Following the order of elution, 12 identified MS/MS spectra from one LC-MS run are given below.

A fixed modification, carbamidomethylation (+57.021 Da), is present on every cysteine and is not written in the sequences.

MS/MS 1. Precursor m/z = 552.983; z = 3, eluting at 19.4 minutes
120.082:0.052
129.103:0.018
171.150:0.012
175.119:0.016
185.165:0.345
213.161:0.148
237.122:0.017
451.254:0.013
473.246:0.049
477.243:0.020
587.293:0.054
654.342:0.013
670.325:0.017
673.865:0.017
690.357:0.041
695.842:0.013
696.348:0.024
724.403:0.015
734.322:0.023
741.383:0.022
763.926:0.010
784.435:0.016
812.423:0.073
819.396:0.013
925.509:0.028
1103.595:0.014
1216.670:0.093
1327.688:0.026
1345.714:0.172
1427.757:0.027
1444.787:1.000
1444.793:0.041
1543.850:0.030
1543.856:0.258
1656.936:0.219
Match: IVVEIRKENVSQSR [confident]
Mods: none
Molecular formula: C70H125N23O23
Monoisotopic mass: 1655.9319 Da
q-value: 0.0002
From protein: Cysteine proteinase inhibitor 5-like (E5676_scaffold48614G00010, A0A5A7UB42)
Annotation:
1444.787 → y12
185.165 → a2
1543.856 → y13
1656.936 → prec
1345.714 → y11
213.161 → b2
1216.670 → y10
690.357 → y6
1427.757 → y12-NH3
477.243 → y4
175.119 → y1
1103.595 → y9
819.396 → y7
763.926 → y13-NH3^2

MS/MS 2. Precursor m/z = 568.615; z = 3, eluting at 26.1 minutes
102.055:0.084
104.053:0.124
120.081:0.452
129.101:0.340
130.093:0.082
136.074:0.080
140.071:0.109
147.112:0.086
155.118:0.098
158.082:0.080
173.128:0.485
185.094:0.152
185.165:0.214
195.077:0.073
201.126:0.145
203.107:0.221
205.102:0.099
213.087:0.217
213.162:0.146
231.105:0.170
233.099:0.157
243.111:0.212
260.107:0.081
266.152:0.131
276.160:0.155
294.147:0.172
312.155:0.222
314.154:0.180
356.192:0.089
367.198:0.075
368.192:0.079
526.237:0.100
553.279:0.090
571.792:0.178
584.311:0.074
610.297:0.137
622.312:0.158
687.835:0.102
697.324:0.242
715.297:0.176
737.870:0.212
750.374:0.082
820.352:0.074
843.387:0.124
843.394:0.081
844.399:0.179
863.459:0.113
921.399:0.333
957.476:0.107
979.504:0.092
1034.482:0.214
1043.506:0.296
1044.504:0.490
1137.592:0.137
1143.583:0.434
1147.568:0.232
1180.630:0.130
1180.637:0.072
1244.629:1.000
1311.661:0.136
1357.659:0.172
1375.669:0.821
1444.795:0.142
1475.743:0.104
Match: ETVMTVSLKYM[+15.9949]EEK [confident]
Mods: oxidation on M11
Molecular formula: C73H122N16O26S2
Monoisotopic mass: 1702.8158 Da
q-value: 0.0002
From protein: Agglutinin domain-containing protein (E5676_scaffold266G001170, A0A5A7TF97)
Annotation:
129.101 → y1-H2O
1043.506 → y8
312.155 → b3-H2O
213.087 → b2-H2O
571.792 → y9^2
715.297 → y5
622.312 → y10^2
276.160 → y2
104.053 → imm M
687.835 → y11^2
979.504 → y8-CH4SO
147.112 → y1
102.055 → a1
843.394 → y6
136.074 → imm Y

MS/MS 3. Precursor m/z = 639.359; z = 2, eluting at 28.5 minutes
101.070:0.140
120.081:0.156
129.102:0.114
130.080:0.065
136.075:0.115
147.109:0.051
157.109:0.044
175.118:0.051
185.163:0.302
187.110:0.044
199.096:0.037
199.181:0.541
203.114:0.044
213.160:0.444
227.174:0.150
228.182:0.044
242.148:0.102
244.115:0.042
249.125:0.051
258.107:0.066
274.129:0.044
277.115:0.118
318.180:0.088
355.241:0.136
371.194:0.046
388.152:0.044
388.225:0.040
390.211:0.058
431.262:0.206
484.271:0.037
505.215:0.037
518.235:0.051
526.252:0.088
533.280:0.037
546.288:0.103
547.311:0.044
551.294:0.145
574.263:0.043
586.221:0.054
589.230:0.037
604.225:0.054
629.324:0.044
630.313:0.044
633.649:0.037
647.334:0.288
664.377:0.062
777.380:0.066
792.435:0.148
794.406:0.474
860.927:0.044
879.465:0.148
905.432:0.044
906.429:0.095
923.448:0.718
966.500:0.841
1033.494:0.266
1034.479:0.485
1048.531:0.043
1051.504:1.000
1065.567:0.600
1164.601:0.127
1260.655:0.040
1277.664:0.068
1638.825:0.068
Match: VLVSSQLYNVR [fairly confident]
Mods: none
Molecular formula: C57H96N16O17
Monoisotopic mass: 1276.7139 Da
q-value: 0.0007
Annotation:
966.500 → y8
1065.567 → y9
213.160 → b2
185.163 → a2
792.435 → y6
879.465 → y7
551.294 → y4
101.070 → imm Q
136.075 → imm Y
664.377 → y5
175.118 → y1
157.109 → y1-H2O
1048.531 → y9-NH3
388.225 → y3
533.280 → y9^2

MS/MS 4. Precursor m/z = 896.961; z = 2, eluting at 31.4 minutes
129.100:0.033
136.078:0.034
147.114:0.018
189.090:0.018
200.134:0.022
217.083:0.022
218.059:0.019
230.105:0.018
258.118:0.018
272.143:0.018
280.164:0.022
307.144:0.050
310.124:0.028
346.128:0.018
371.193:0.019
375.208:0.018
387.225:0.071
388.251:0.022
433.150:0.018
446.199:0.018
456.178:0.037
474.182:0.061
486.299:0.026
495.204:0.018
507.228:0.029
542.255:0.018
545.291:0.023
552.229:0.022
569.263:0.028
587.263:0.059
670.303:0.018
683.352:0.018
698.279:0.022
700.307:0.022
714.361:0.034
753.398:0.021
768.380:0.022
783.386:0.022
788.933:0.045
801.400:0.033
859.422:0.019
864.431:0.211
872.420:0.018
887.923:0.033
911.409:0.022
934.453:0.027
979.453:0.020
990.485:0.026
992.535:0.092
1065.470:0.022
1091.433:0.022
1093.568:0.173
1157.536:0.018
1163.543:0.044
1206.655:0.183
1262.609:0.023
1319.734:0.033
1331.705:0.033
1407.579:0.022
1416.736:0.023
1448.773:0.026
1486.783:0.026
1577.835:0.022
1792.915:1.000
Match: SEAGEILTKPFLEACK [confident]
Mods: only the fixed ones
Molecular formula: C79H129N19O26S
Monoisotopic mass: 1791.9077 Da
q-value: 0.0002
From protein: Glycolipid transfer protein 1 (E5676_scaffold434G001770, A0A5A7U4N7)
Annotation:
1792.915 → prec
864.431 → y7
1206.655 → y10
1093.568 → y9
992.535 → y8
474.182 → b5
587.263 → b6
307.144 → y2
788.933 → y14^2
456.178 → b5-H2O
1319.734 → y11
801.400 → b8
507.228 → y4
569.263 → b6-H2O
1486.783 → b14
1448.773 → y12
217.083 → b2
783.386 → b8-H2O
753.398 → y13^2
371.193 → int(AGEI)
147.114 → y1
189.090 → a2

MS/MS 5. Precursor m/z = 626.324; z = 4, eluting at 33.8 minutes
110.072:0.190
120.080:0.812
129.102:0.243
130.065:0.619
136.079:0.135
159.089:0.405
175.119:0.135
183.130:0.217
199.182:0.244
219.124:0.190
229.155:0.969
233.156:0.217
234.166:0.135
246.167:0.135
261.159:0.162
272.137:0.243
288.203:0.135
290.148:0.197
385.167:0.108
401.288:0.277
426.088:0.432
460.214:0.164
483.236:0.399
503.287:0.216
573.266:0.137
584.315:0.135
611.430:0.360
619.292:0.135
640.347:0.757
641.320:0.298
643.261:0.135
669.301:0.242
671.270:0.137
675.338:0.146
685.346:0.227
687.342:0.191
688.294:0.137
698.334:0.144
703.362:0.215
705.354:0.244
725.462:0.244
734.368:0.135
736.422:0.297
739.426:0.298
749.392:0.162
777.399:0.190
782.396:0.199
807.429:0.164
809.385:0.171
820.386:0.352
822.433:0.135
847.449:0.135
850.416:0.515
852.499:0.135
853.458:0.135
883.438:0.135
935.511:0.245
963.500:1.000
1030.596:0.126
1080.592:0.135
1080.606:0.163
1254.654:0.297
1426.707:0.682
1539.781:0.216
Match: ADFNRVFLIGDSSGGNLVHSVAAR [confident]
Mods: none
Molecular formula: C109H172N34O34
Monoisotopic mass: 2501.2775 Da
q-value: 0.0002
From protein: Carboxylesterase 15 (E6C27_scaffold82G001000, A0A5A7V9G7)
Annotation:
963.500 → b8
120.080 → imm F
640.347 → y6
1426.707 → y15
850.416 → b7
739.426 → y7
1254.654 → y13
935.511 → a8
705.354 → y15-NH3^2
685.346 → y14^2
503.287 → y5
1539.781 → y16
703.362 → b6
110.072 → imm H
584.315 → y12^2
175.119 → y1
852.499 → y8
1080.592 → y11

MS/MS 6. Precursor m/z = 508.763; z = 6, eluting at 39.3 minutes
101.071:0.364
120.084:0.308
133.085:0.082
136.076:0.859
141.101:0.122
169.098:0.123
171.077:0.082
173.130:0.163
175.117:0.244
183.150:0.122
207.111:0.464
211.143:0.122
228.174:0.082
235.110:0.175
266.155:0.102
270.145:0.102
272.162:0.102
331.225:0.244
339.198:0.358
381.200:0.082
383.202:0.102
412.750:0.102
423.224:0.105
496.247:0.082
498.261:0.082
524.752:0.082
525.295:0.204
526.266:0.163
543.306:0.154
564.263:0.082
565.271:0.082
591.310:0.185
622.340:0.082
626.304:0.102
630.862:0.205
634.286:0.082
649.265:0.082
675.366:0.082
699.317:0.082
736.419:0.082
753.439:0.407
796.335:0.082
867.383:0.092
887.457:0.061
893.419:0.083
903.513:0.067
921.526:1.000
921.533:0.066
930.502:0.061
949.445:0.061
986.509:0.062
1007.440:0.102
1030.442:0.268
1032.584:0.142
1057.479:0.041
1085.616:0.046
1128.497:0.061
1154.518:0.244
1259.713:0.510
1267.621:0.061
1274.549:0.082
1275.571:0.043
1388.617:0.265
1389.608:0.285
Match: AYFNSFHYPFNISTVPLQPAPLPDRR [fairly confident]
Mods: none
Molecular formula: C144H207N37O37
Monoisotopic mass: 3046.5454 Da
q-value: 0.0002
From protein: mannosyl-glycoprotein endo-beta-N-acetylglucosaminidase (E5676_scaffold529G00270, A0A5A7SX49)
Annotation:
921.526 → y8
136.076 → imm Y
1259.713 → y11
207.111 → a2
753.439 → y6
101.071 → imm Q
1030.442 → b8
1388.617 → b11
331.225 → y2
175.117 → y1
525.295 → y9^2
235.110 → b2
526.266 → y4-NH3
543.306 → y4
169.098 → int(PA)
141.101 → int(PA-CO)
211.143 → int(PL)
183.150 → int(PL-CO)
423.224 → int(PLPD)
867.383 → b7
736.419 → y6-NH3
1274.549 → b10
903.513 → y8-H2O

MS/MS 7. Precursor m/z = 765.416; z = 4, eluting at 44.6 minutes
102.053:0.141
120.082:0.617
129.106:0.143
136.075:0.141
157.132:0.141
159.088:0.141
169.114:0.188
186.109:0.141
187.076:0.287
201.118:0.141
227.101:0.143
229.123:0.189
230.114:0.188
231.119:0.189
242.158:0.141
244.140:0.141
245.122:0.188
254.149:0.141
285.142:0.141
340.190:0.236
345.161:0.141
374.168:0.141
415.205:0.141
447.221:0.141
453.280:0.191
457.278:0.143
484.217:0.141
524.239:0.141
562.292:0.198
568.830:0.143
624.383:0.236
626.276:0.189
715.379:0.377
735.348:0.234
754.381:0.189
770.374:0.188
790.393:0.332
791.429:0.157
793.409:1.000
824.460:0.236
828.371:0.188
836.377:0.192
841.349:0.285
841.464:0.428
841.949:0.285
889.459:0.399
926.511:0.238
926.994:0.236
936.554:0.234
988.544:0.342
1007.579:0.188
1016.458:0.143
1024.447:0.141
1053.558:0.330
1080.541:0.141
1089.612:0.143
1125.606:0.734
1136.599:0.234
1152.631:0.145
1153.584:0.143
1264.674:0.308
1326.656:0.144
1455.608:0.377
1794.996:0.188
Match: VKGPLEQALAEAGLTVENIHVVEVVGSGSR [fairly confident]
Mods: none
Molecular formula: C133H224N38O44
Monoisotopic mass: 3057.6459 Da
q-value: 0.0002
From protein: Heat shock 70 kDa protein 15-like (E5676_scaffold347G002400, A0A5D3BXZ3)
Annotation:
1125.606 → y11
889.459 → y9
988.544 → y10
790.393 → y8
1053.558 → y21-NH3^2
1264.674 → b13
926.511 → y18^2
340.190 → int(PLE)
624.383 → b6
936.554 → b9
562.292 → y6
245.122 → y2-NH3
1007.579 → b10
1794.996 → y17
568.830 → b11^2
244.140 → y2-H2O

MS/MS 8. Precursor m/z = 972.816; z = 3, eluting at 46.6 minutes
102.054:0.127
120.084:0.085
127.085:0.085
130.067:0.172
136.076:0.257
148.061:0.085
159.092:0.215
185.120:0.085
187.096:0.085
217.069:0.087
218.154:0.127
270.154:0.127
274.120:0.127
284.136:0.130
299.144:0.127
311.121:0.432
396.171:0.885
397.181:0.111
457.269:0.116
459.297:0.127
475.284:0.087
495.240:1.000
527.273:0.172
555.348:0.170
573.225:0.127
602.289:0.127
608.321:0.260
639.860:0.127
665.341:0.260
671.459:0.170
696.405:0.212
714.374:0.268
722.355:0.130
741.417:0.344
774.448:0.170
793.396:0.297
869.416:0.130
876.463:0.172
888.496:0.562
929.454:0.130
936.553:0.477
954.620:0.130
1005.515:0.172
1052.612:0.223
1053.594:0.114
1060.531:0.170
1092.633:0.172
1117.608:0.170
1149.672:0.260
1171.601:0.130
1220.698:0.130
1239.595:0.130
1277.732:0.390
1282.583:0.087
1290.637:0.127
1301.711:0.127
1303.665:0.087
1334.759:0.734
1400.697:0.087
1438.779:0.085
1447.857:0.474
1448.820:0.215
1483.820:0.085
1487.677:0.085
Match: KEIALWFPEGPVNWQSSLHSWIYE [fairly confident]
Mods: none
Molecular formula: C140H194N32O37
Monoisotopic mass: 2915.4283 Da
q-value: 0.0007
From protein: Nucleoside diphosphate kinase (E5676_scaffold291G00140, A0A5A7TZ01)
Annotation:
888.496 → b7
311.121 → y2
741.417 → b6
136.076 → imm Y
159.092 → imm W
555.348 → b5
929.454 → y7-H2O
1171.601 → b10
102.054 → imm E
1303.665 → b22^2
148.061 → y1

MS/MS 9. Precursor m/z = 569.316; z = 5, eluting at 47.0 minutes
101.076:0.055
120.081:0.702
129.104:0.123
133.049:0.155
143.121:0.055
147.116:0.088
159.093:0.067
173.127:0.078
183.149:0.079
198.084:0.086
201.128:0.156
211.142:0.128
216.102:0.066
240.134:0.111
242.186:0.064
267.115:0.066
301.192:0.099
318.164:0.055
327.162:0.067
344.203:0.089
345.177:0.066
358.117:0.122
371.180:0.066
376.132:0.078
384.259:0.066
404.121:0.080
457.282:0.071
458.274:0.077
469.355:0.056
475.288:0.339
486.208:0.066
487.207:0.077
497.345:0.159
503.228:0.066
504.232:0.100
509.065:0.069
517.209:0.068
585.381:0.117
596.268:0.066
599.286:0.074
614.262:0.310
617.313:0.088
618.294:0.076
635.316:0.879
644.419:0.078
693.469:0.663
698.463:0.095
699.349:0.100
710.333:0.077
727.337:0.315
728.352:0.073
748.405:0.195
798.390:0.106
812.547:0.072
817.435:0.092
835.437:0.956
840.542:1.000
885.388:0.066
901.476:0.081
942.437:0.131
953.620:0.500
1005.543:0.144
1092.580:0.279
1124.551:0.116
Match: AALKLPVFLPLCDQLASGISLCGGTIK [fairly confident]
Mods: only the fixed ones
Molecular formula: C128H216N32O36S2
Monoisotopic mass: 2841.5496 Da
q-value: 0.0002
From protein: Dimeric phloem specific lectin PP2 (E5676_scaffold302G00020, A0A5D3CK31)
Annotation:
840.542 → b8
835.437 → y8
635.316 → y6
120.081 → imm F
693.469 → b7
953.620 → b9
475.288 → y5
614.262 → int(PLCDQ)
1092.580 → y11
748.405 → y7
497.345 → b5
1005.543 → y10
129.104 → y1-H2O
817.435 → y8-H2O
617.313 → y6-H2O
404.121 → int(CDQ)
376.132 → int(CGGT)
618.294 → y6-NH3
812.547 → a8
457.282 → y5-H2O
517.209 → int(LCDQ)
345.177 → int(SGIS)
384.259 → b4
242.186 → y2-H2O
318.164 → y6^2

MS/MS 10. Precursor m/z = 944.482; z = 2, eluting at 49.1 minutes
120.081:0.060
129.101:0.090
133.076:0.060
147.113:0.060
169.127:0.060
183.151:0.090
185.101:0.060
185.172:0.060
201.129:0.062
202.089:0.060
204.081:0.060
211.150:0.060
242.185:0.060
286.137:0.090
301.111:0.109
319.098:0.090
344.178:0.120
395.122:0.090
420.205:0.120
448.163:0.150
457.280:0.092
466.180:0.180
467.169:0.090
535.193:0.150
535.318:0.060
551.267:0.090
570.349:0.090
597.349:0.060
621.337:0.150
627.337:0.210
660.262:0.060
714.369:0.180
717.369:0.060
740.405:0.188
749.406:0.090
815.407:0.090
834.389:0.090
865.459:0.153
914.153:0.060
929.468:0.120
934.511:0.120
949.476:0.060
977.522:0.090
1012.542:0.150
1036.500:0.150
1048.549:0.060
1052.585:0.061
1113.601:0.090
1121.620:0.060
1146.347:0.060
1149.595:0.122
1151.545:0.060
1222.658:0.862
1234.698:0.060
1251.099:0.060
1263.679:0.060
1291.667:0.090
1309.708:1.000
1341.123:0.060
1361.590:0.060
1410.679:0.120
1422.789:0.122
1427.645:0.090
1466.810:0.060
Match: ACSFISPLFGCLGIAFK [confident]
Mods: only the fixed ones
Molecular formula: C88H134N20O22S2
Monoisotopic mass: 1886.9423 Da
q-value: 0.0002
Annotation:
1309.708 → y12
1222.658 → y11
466.180 → b4
865.459 → y8
448.163 → b4-H2O
1012.542 → y9
1422.789 → y13
1410.679 → b13
1291.667 → y12-H2O
120.081 → imm F
147.113 → y1
204.081 → a2
535.318 → y5

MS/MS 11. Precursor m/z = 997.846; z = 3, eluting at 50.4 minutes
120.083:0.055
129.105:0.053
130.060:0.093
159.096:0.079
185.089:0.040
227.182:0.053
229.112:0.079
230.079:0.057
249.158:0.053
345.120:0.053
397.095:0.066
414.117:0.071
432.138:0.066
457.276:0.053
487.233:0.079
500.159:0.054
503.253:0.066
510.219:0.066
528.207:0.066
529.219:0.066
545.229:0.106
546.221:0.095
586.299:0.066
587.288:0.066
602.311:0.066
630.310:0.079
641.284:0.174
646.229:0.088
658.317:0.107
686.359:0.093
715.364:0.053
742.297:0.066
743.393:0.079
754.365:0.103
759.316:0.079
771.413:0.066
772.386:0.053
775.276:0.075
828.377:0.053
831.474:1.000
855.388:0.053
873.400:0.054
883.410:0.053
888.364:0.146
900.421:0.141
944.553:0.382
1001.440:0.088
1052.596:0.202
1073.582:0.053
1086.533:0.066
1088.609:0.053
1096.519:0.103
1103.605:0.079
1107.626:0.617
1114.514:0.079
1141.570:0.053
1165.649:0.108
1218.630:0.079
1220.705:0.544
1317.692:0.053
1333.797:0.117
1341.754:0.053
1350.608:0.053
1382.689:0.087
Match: DNDSLLLESDADEQLLIYIPFNQVVK [fairly confident]
Mods: none
Molecular formula: C134H211N31O46
Monoisotopic mass: 2990.5124 Da
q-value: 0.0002
From protein: PITH domain-containing protein (E5676_scaffold456G001340, A0A5D3D4D2)
Annotation:
831.474 → y7
1107.626 → y9
1220.705 → y10
944.553 → y8
641.284 → b6-NH3
900.421 → b8
1333.797 → y11
658.317 → b6
545.229 → b5
754.365 → b7-NH3
487.233 → int(PFNQ)
630.310 → a6
432.138 → b4
586.299 → int(PFNQV)
230.079 → b2
120.083 → imm F
883.410 → b8-NH3

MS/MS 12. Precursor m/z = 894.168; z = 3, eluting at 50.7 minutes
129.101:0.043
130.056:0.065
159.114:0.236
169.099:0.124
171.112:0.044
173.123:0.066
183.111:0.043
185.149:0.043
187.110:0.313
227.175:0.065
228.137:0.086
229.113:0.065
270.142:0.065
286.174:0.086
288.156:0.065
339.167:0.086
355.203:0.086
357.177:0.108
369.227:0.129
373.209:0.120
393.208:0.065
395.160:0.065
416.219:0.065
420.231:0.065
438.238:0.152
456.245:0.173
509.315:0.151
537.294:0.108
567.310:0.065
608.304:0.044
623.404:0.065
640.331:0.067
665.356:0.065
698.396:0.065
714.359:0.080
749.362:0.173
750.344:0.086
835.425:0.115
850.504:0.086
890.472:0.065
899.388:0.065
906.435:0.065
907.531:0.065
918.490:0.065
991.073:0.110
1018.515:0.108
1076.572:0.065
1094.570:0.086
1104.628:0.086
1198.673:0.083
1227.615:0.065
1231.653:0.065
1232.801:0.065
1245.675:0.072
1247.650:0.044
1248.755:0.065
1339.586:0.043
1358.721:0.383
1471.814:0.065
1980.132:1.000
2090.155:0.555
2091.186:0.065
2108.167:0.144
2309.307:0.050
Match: SVVSTVQPALLNIINIIRPGGEFDK [fairly confident]
Mods: none
Molecular formula: C121H202N32O36
Monoisotopic mass: 2679.4960 Da
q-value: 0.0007
Annotation:
1980.132 → y18
2090.155 → y19-H2O
1358.721 → y12
187.110 → b2
159.114 → a2
456.245 → b5-H2O
2108.167 → y19
169.099 → b2-H2O
373.209 → b4
1018.515 → y9
286.174 → b3
355.203 → b4-H2O
1245.675 → y11
2091.186 → y19-NH3
227.175 → int(LL)
1471.814 → y13
129.101 → y1-H2O

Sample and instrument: The sample under study is from Cucumis melo var. momordica. The study characterises the proteome of extracellular vesicles isolated from melon phloem sap and asks how it changes in response to aphid infestation. Vesicle samples from aphid-infested and non-infested plants were analysed; each run holds two pooled samples, with two runs per condition. Sample details: material: phloem sap extracellular vesicles. Proteolytic enzyme: trypsin. MS instrument: TripleTOF 5600.